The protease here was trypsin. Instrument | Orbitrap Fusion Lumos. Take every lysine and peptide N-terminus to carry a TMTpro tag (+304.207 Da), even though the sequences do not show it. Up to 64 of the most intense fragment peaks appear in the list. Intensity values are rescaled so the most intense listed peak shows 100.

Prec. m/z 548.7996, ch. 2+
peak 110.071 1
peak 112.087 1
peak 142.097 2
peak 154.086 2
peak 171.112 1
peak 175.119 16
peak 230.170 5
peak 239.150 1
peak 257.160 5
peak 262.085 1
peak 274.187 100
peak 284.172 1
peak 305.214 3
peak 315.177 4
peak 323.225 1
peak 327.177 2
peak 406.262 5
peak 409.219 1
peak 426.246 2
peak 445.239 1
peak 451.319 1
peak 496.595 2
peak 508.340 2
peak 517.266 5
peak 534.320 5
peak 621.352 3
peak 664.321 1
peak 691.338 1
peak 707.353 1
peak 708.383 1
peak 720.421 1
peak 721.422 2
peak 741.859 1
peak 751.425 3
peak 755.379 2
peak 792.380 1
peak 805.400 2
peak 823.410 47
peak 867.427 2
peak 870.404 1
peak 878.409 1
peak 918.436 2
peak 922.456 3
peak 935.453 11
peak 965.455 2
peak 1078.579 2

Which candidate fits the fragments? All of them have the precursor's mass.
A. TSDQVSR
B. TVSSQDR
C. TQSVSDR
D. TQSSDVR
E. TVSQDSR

Answer D: TQSSDVR.

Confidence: 99%
Peak labels: {"R-17 immonium": 112.087, "y1": 175.119, "y2-17": 257.160, "y2": 274.187, "whole tag": 305.214, "b1": 406.262, "b2": 534.320, "b3": 621.352, "y6": 691.338, "b4": 708.383, "b5-18": 805.400, "b5": 823.410}